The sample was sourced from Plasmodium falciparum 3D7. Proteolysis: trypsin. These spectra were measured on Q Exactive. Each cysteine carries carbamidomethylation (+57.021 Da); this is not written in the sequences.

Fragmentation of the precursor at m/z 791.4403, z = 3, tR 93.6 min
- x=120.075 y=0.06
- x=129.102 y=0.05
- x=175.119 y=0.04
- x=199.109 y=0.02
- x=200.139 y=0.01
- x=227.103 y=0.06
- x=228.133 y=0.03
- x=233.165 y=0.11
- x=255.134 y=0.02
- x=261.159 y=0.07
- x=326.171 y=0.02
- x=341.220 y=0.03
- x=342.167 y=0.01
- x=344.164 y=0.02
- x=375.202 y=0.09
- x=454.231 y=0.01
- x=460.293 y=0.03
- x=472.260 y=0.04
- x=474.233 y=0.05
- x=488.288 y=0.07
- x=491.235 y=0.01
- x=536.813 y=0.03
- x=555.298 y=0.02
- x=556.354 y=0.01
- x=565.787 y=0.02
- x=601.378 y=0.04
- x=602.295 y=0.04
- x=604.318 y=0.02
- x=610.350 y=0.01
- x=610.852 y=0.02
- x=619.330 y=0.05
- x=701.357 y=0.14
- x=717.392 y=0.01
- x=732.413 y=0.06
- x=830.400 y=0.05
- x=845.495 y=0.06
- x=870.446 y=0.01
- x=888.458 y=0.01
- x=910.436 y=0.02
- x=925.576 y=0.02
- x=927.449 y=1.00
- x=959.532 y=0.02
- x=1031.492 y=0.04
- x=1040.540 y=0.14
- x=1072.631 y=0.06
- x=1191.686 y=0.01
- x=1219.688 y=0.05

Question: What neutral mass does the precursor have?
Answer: 2371.299 Da, found by subtracting 1.00728 from the m/z and multiplying the difference by 3.

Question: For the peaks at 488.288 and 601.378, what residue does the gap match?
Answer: That is a gap of 113.090, so it matches leucine or isoleucine (L/I) (residue mass 113.084).

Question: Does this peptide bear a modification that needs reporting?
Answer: Yes, it carries oxidation on M9.

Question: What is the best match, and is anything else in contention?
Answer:
1) FLNLIKPVM[+15.9949]FLLPEVQSPDR 99%

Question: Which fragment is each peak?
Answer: y1 175.119, int. PE-CO 199.109, int. LN-CO 200.139, int. PE 227.103, int. LN 228.133, a2 233.165, b2 261.159, int. PEV 326.171, int. LNL 341.220, int. PVM[+15.9949] 344.164, b3 375.202, int. PEVQ 454.231, a4 460.293, int. KPVM[+15.9949] 472.260, y4 474.233, b4 488.288, int. PVM[+15.9949]F 491.235, b9^2 536.813, b5 601.378, y5 602.295, int. PVM[+15.9949]FL 604.318, b10^2 610.350, y6 701.357, y7 830.400, y8-NH3 910.436, b8 925.576, y8 927.449, y9 1040.540, b9 1072.631, b10 1219.688

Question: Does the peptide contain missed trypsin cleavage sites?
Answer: Missed sites: 0.

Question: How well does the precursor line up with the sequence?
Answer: The m/z calculates to 791.4397, so the error is +0.7 ppm.

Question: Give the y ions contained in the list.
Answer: y1, y4, y5, y6, y7, y8 and y9.